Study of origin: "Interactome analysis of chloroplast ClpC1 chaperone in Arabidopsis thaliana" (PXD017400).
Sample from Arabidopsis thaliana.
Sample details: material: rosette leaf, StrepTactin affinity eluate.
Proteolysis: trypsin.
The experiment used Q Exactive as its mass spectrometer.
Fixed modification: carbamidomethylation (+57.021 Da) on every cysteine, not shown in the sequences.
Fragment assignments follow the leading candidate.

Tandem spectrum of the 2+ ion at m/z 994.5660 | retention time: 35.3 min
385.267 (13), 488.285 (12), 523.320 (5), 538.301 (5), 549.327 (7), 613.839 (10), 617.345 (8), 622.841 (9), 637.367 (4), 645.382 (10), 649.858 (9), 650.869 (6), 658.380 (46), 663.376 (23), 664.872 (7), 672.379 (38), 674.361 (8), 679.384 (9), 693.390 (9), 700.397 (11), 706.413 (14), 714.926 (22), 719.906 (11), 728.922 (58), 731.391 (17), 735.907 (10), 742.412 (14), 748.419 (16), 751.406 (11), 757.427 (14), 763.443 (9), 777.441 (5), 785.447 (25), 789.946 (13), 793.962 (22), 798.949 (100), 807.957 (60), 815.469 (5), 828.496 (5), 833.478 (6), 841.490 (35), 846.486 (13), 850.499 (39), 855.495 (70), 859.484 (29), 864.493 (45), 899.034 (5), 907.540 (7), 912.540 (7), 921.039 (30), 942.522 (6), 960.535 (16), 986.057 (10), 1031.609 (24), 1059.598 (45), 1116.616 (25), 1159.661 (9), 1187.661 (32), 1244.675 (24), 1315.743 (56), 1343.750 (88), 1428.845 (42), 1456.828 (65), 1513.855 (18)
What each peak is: y6 (645.382) | b5 (617.345) | b6 +G (674.361) | b7 +G (731.391) | b8 +K (859.484) | b9 +T (960.535) | b10 +V (1059.598) | b11 +G (1116.616) | b12 +A (1187.661) | b13 +G (1244.675) | b13^2 (622.841) | b14 +V (1343.750) | b14^2 (672.379) | b15 +I (1456.828) | b15^2 (728.922) | b16 +G (1513.855) | b16^2 (757.427) | b17^2 +T (807.957) | b18^2 +I (864.493) | b19^2 +L (921.039) | y16-NH3^2 (742.412) | b9-H2O (942.522) | b13-H2O^2 (613.839) | b14-H2O^2 (663.376) | b15-H2O^2 (719.906) | b16-H2O^2 (748.419) | b17-H2O^2 (798.949) | b18-H2O^2 (855.495) | b19-NH3^2 (912.540) | a10 (1031.609) | a12 (1159.661) | a15 (1428.845) | precursor-NH3^2 (986.057)
Possible peptides:
  FAIREGGKTVGAGVIGTILE	almost certain, 99%
Mods: none | Error: +3.6 ppm | Matched intensity: 69%